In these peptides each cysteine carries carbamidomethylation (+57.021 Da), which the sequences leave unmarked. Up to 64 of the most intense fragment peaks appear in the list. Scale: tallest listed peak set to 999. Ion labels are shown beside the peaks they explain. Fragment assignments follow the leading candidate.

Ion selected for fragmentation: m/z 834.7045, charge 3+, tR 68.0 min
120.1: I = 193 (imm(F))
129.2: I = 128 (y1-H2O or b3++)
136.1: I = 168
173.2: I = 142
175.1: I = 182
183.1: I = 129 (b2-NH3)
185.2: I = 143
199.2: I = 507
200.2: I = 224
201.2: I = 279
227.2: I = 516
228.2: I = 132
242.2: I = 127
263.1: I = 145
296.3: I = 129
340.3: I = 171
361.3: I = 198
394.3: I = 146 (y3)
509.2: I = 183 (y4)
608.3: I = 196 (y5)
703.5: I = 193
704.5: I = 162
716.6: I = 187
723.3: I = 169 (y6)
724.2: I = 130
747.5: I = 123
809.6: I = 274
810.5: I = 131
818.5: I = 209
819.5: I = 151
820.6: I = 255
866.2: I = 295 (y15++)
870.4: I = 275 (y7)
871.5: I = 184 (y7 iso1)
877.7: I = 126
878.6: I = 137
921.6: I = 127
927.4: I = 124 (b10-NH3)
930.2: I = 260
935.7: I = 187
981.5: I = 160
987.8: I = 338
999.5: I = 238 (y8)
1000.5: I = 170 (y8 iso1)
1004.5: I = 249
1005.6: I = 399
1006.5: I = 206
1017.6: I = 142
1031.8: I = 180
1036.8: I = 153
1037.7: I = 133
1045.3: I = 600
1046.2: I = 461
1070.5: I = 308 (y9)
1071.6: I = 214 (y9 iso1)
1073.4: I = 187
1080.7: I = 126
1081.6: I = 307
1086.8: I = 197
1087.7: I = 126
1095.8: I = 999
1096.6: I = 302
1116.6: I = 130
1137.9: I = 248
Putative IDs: {"AQGDGLETATIDM[Oxidation]LAEFDVDCSK": "90%"}
Molecular formula: C103H164N26O42S2 | Matched intensity: 21% | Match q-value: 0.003 | Observed mass: 2501.092 Da

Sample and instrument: Source organism: Exaiptasia diaphana. Recorded for this sample: material: host tissue fraction (symbionts removed). Proteolysis: trypsin. How were the spectra acquired? On Orbitrap Fusion Lumos, using HCD. The fragment scans are low resolution (about ±0.5 m/z).